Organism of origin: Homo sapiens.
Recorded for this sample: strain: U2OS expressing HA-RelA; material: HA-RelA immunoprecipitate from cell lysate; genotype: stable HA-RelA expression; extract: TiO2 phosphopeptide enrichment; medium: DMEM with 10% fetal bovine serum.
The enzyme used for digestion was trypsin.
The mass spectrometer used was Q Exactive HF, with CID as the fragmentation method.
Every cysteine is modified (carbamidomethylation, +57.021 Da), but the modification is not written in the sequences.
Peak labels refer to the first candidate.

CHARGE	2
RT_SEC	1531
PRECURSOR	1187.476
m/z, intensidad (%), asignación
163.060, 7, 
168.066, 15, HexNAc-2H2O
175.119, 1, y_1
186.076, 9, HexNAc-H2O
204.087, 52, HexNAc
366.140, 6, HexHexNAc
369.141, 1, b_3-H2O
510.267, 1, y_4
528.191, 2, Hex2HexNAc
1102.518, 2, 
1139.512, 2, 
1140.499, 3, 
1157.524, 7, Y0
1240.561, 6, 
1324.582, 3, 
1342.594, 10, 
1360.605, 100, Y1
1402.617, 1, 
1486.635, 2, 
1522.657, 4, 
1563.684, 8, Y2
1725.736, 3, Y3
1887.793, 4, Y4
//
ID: EEQFN(+1216.42)STFR - 90%
PTMs: an N-glycan of composition HexNAc2Hex5 on N5
Molecular formula: C96H148N16O53
Matched intensity: 84%
Cleavages seen: 2 of 8
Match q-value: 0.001
Protein: Immunoglobulin heavy constant gamma 2 (IGHG2, P01859)
Location: 172-180
Taxon: Homo sapiens
Order not shown by the fragments: E1-N5, S6-F8